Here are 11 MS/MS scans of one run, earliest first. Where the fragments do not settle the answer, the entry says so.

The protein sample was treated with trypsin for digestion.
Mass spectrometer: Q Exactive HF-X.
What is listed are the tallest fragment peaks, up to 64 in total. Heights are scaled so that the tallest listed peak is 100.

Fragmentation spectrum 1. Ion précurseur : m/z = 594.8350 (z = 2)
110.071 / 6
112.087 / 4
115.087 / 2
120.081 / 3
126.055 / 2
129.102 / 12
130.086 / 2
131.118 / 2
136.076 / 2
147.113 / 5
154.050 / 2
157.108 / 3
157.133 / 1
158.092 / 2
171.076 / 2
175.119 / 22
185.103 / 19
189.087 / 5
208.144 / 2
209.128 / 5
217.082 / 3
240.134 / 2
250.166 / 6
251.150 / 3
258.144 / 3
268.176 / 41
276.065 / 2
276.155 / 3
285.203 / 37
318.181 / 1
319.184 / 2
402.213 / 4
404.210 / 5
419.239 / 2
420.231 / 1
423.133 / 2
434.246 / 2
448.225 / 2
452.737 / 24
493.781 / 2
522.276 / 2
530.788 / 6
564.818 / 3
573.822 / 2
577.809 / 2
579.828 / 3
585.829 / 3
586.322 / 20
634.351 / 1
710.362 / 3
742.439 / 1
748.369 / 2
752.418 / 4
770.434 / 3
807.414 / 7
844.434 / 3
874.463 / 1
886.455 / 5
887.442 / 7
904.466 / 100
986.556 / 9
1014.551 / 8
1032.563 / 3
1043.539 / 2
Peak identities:
y8	904.466
b2-NH3	268.176
b2	285.203
y8 2+	452.737
y1	175.119
precursor-NH3 2+	586.322
a9	986.556
b9	1014.551
y7	807.414
y8-NH3	887.442
y9 2+	530.788
y8-H2O	886.455
y7 2+	404.210
y3-NH3	402.213
imm. R-NH3	112.087
b7-H2O	752.418
imm. F	120.081
y1-H2O	157.108
b7	770.434
y6	710.362
precursor-H2O 2+	585.829
y1-NH3	158.092
y3	419.239
b8 2+	434.246
y9-NH3	1043.539
y9-NH3 2+	522.276
a7	742.439
Sequence: KRPPGFSPFR - firm
Modified residues: none | Precursor error: -0.8 ppm

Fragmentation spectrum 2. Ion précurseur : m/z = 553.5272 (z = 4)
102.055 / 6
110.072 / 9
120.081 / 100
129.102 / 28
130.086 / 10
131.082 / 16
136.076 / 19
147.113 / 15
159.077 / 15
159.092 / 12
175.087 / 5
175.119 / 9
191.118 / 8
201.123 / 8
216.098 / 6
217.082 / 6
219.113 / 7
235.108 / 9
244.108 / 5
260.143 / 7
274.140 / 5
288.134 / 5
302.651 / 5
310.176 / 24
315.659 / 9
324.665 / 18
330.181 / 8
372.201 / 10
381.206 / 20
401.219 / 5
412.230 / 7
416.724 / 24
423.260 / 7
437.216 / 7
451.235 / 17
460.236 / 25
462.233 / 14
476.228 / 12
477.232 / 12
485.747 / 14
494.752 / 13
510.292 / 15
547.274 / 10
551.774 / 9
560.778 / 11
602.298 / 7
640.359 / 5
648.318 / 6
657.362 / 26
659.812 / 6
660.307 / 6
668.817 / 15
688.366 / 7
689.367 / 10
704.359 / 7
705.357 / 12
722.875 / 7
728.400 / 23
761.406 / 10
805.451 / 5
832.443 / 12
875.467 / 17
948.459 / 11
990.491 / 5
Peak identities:
b2-NH3 2+	120.081
y1-H2O	129.102
y5	657.362
b9 2+	460.236
b8 2+	416.724
y2	310.176
y6	728.400
b7 2+	381.206
imm. Y	136.076
b6 2+	324.665
y7	875.467
b9-H2O 2+	451.235
internal AS-CO	131.082
y4	510.292
y1	147.113
internal AS	159.077
b13 2+	668.817
b10-H2O 2+	494.752
b8	832.443
b11 2+	560.778
b7-H2O 2+	372.201
b7	761.406
y1-NH3	130.086
b5	547.274
internal FS	235.108
b11-H2O 2+	551.774
imm. H	110.072
b6-H2O 2+	315.659
internal FA-CO	191.118
internal SL	201.123
internal FA	219.113
b12-H2O 2+	602.298
y3	423.260
b13-NH3 2+	660.307
b13-H2O 2+	659.812
internal NT	216.098
b6	648.318
internal TD	217.082
b5 2+	274.140
y8	990.491
Sequence: RVD(-18.01)GHTLASSNTDFAFSLYK - fair

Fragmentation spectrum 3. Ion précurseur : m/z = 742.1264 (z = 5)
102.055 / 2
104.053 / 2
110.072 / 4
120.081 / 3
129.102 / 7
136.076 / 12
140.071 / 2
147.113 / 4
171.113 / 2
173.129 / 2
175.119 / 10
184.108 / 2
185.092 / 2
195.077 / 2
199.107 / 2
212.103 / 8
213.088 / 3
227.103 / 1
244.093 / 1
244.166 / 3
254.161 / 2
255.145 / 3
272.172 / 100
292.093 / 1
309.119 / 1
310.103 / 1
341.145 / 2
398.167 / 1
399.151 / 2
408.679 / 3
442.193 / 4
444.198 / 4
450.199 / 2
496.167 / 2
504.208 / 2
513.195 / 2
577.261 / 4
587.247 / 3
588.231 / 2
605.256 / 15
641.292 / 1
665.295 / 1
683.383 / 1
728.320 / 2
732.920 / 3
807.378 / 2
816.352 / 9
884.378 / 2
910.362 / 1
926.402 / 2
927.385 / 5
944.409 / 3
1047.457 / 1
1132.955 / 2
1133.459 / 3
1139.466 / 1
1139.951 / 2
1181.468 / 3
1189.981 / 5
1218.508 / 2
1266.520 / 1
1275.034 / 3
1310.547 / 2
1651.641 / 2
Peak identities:
y2	272.172
b5	605.256
imm. Y	136.076
y1	175.119
b7	816.352
internal PN	212.103
b9-NH3	927.385
a5	577.261
b4	442.193
b9	944.409
y21 2+	1275.034
b5-H2O	587.247
internal PD	213.088
y2-NH3	255.145
b2	199.107
a2	171.113
y15 2+	884.378
imm. M	104.053
y2-H2O	254.161
imm. E	102.055
internal PN-CO	184.108
internal SP	185.092
b9-H2O	926.402
internal PDAD	399.151
internal PEN	341.145
b5-NH3	588.231
internal PENY	504.208
y21-NH3 2+	1266.520
internal PE	227.103
internal EN	244.093
internal NPDA	398.167
Sequence: TPENYPNAGLTMNYCRNPDADKSPW(+15.99)CYTTDPR - tentative; alternatively TPENYPNAGLTM(+15.99)NYCRNPDADKSPWCYTTDPR - speculative; alternatively TPENYPNAGLTMNYCRNPDADKSP(+15.99)WCYTTDPR - speculative; alternatively TPENYPNAGLTMNYCRNP(+15.99)DADKSPWCYTTDPR - speculative
Same sequence; the site is what is uncertain.

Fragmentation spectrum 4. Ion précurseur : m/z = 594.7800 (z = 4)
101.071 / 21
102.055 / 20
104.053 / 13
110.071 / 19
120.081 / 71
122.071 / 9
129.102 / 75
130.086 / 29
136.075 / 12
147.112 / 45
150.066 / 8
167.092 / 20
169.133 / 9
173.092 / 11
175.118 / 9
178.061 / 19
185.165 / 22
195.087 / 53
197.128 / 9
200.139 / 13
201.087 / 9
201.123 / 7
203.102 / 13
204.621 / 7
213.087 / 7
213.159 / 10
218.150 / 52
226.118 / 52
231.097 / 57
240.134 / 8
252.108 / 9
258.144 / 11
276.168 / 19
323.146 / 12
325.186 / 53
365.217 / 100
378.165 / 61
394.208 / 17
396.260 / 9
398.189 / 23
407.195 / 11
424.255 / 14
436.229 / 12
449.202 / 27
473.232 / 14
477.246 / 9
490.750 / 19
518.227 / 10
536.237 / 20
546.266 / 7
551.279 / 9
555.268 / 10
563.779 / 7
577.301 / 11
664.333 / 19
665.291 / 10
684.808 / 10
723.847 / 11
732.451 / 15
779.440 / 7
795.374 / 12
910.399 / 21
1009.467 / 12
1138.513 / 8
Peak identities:
y1-H2O	129.102
imm. F	120.081
internal FTE	378.165
b2	195.087
y1	147.112
y1-NH3	130.086
y6 2+	398.189
y7	910.399
a2	167.092
y4	536.237
imm. E	102.055
imm. H	110.071
y5	664.333
imm. M	104.053
y6	795.374
b4	323.146
y8	1009.467
b5	436.229
y2-H2O	258.144
y3	407.195
b11 2+	555.268
b7	665.291
y11 2+	684.808
y4-H2O	518.227
b3	252.108
y9	1138.513
b11-H2O 2+	546.266
Sequence: GHGAINDLT(-18.01)FTEEVDMKEMEK - tentative; alternatively GHGAINDLTFT(-18.01)EEVDMKEMEK - speculative; alternatively GHGAIND(-18.01)LTFTEEVDMKEMEK - speculative; alternatively GHGAINDLTFTE(-18.01)EVDMKEMEK - speculative
Same sequence; the site is what is uncertain.

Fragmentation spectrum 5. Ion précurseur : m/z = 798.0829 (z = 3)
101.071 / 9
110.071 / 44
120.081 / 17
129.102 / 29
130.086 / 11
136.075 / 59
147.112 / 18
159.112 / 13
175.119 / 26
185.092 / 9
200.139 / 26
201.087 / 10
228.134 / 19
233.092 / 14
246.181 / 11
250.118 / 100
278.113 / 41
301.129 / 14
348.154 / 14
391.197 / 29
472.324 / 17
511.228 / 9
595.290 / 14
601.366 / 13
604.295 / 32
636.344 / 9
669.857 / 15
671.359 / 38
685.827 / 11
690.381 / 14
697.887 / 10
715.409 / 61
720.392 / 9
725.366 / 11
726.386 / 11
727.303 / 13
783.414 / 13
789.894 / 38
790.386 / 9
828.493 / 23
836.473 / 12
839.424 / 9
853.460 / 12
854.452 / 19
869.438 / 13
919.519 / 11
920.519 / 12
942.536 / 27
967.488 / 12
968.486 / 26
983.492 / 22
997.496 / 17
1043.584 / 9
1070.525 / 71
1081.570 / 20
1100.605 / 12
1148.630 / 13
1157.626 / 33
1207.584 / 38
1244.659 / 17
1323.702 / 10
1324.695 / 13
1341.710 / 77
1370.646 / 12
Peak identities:
a2	250.118
y13	1341.710
y6	715.409
imm. Y	136.075
b2	278.113
y13 2+	671.359
y11	1157.626
b3	391.197
y8	942.536
y1	175.119
internal NI-CO	200.139
y7	828.493
internal NI	228.134
y12	1244.659
y4	472.324
y5	601.366
y13-NH3	1324.695
y15-NH3 2+	783.414
y10	1100.605
y14-H2O 2+	726.386
internal EA	201.087
y13-H2O	1323.702
internal PS	185.092
imm. Q	101.071
y9	1043.584
b14 2+	839.424
Sequence: NYIEK(+162.05)IQPSGGTNINEALLR - good
Modified residues: a hexose on K5 | Precursor error: -0.5 ppm

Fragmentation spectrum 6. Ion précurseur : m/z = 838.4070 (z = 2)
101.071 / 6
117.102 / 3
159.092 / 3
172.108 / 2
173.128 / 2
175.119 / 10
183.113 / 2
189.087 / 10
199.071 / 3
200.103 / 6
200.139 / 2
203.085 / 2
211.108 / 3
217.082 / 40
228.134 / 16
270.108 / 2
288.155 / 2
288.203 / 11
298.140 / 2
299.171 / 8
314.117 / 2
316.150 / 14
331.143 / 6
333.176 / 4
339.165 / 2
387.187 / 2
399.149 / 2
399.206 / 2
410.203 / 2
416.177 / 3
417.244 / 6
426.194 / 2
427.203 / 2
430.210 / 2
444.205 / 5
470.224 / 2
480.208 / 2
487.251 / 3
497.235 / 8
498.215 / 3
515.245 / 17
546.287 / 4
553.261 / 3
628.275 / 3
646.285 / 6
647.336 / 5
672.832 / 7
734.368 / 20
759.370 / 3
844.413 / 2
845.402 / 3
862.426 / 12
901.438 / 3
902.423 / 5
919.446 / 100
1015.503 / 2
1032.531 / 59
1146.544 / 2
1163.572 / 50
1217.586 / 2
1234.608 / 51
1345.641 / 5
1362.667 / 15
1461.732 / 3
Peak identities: none
Sequence: none found

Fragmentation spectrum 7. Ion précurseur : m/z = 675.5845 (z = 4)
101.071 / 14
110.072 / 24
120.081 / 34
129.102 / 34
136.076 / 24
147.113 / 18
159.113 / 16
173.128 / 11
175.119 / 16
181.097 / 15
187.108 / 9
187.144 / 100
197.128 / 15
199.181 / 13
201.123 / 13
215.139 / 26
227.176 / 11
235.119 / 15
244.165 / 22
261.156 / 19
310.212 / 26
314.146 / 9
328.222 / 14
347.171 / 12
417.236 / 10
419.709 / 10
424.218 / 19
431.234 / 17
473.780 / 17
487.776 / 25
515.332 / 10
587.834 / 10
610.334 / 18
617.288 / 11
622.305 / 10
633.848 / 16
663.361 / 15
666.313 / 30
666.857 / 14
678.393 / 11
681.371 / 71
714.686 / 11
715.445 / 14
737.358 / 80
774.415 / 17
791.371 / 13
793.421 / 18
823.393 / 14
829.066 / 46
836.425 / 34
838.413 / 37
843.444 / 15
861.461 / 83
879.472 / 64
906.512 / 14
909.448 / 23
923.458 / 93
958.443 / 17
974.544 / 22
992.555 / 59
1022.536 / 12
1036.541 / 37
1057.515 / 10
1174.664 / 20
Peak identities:
a2	187.144
y20 3+	829.066
imm. F	120.081
b3-H2O	310.212
b2	215.139
imm. H	110.072
y7	958.443
y1	175.119
b2-H2O	197.128
b3	328.222
y19 3+	791.371
y17 3+	714.686
y10 2+	622.305
y8	1057.515
Sequence: TILDDLRTEDHFSVVDFNH(+57.02)NVR - speculative

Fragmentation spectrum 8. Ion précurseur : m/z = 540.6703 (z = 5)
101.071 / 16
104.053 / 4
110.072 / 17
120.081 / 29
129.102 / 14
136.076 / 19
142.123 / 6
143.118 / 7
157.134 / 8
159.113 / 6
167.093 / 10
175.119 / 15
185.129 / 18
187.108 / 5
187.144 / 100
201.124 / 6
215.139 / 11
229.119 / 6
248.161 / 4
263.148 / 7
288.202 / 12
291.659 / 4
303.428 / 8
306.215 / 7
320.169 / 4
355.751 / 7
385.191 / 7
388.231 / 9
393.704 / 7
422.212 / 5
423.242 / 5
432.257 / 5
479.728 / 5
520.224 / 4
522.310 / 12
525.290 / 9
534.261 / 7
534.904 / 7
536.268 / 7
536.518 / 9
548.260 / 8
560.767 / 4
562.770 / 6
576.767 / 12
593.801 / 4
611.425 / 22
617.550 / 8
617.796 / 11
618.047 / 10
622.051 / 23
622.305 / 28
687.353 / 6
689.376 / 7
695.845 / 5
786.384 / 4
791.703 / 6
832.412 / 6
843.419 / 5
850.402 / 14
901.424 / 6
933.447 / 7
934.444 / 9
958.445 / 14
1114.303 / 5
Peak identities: none
Sequence: no reliable match

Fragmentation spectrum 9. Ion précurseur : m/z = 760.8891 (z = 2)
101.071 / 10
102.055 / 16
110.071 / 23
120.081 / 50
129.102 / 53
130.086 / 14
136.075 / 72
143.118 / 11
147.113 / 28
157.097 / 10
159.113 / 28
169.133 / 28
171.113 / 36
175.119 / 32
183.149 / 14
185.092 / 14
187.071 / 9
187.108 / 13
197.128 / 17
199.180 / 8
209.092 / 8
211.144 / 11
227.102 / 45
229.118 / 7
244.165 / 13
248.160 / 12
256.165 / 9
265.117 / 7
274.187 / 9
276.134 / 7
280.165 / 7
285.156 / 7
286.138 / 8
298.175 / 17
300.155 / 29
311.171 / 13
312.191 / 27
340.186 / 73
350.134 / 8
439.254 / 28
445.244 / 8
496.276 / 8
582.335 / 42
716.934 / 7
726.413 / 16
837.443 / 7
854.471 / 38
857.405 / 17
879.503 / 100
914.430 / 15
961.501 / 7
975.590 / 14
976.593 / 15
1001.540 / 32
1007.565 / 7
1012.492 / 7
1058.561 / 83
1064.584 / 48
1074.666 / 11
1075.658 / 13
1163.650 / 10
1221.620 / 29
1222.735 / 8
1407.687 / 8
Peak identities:
y9	1058.561
imm. Y	136.075
imm. F	120.081
y7	854.471
b2	171.113
y1	175.119
y8	1001.540
b3	300.155
y10	1221.620
y6	726.413
imm. E	102.055
a2	143.118
imm. Q	101.071
y2	274.187
internal GEY	350.134
y12	1407.687
y7-NH3	837.443
Sequence: LGEYGFQN(-17.03)ELIVR - fair

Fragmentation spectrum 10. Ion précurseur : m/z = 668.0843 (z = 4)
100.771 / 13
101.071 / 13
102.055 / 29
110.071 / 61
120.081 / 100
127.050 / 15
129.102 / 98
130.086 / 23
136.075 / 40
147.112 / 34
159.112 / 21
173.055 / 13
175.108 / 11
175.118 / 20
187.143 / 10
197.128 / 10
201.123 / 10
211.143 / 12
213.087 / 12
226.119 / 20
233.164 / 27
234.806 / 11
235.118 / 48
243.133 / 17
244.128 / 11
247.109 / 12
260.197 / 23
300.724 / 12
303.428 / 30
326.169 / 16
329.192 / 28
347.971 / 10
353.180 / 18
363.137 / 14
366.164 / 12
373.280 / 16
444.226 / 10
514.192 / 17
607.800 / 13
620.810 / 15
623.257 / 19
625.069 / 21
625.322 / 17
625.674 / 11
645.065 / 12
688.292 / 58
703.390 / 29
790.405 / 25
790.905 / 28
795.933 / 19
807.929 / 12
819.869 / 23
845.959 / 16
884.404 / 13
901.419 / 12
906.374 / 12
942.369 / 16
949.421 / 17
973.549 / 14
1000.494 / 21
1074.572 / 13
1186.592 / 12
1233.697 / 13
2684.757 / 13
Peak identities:
imm. F	120.081
y1-H2O	129.102
imm. H	110.071
y1	147.112
imm. E	102.055
y2	260.197
y1-NH3	130.086
internal PHIC(+57.02)D	623.257
b8	942.369
y3	373.280
y8	973.549
b2	173.055
y10	1233.697
y5 2+	300.724
y3 2+	187.143
Sequence: GDPHIC(+57.02)DFLENHFLDEEVKLIK as its M+1 isotope - fair; alternatively GDPHIC(+57.02)DFLEN(+0.98)HFLDEEVKLIK - speculative
A deamidated peptide is hard to tell from a heavier isotope of the unmodified one.

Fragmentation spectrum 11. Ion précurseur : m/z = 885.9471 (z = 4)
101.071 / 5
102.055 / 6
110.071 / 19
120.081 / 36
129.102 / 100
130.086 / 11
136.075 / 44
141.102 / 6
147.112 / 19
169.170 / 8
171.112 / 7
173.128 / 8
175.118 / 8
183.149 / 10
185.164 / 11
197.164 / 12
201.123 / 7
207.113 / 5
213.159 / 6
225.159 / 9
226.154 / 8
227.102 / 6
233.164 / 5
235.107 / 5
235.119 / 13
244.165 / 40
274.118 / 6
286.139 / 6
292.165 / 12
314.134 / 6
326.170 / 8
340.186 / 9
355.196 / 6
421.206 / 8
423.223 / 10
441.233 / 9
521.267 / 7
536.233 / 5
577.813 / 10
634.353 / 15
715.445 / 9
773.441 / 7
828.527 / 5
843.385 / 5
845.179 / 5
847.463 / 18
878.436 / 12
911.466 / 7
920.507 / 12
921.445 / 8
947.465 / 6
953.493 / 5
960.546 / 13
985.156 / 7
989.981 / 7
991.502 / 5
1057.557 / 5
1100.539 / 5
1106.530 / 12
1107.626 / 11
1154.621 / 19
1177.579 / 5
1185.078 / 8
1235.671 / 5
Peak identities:
y1-H2O	129.102
imm. Y	136.075
y2	244.165
imm. F	120.081
imm. H	110.071
y10	1154.621
y1	147.112
y11 2+	634.353
y8	920.507
b2	292.165
y1-NH3	130.086
y10 2+	577.813
internal IEP	340.186
y2-H2O	226.154
b20-NH3 2+	1185.078
b3	421.206
y7	773.441
y3-H2O	355.196
imm. E	102.055
b4	536.233
y9	1057.557
Sequence: YKEDFSTTGTAYFEIKEYVLPHFSISIEPK as its M+1 isotope - good
Modified residues: none